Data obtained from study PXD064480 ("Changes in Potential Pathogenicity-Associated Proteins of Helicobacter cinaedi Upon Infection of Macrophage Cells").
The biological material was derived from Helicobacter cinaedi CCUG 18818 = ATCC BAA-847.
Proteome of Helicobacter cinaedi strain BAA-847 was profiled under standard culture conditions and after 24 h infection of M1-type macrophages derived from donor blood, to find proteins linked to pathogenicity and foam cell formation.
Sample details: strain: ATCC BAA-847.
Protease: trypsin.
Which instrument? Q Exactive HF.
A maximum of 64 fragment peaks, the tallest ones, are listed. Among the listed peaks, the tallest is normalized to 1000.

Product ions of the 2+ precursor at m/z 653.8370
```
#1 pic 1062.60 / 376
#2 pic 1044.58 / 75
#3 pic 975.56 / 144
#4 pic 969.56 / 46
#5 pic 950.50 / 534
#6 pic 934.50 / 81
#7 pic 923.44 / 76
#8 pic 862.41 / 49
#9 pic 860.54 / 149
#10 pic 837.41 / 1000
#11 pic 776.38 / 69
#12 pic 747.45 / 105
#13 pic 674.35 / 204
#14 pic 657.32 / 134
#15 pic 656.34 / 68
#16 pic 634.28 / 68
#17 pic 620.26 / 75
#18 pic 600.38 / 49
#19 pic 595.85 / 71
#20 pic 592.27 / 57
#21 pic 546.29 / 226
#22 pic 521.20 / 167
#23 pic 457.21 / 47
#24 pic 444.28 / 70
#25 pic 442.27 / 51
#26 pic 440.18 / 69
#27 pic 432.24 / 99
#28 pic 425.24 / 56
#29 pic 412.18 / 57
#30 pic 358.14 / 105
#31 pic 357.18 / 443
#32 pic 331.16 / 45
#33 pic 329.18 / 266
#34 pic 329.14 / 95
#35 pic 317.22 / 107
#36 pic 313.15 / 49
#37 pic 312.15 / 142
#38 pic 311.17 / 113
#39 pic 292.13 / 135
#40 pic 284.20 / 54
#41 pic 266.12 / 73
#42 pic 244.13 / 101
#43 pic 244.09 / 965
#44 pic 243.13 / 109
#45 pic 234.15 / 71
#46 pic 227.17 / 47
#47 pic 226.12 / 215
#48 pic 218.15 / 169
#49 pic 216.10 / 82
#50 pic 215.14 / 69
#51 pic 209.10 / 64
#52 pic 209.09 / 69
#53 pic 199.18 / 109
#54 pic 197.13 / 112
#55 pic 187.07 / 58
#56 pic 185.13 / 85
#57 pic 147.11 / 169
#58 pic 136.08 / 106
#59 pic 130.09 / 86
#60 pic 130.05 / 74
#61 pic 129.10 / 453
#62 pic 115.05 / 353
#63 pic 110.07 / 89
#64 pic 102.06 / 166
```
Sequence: GGEIIYQNDVAK
How sure: very high
Monoisotopic mass: 1305.6565 Da
Intensity explained: 67%
Bond coverage: 10 of 11
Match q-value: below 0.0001
Protein: Hemolysin secretion protein (HCBAA847_2012, A0AAI8MNZ3)
Assigned peaks: 102.06 [imm(E)], 115.05 [b2], 129.10 [y1-H2O], 130.09 [y1-NH3], 136.08 [imm(Y)], 147.11 [y1], 187.07 [internal GE], 199.18 [internal II-CO], 215.14 [internal EI-CO], 216.10 [a3], 218.15 [y2], 227.17 [internal II], 243.13 [internal EI], 244.09 [b3], 292.13 [internal YQ], 317.22 [y3], 329.14 [internal NDV], 329.18 [a4], 357.18 [b4], 358.14 [internal QND], 432.24 [y4], 457.21 [internal QNDV], 521.20 [internal YQND], 546.29 [y5], 657.32 [y6-NH3], 674.35 [y6], 837.41 [y7], 950.50 [y8]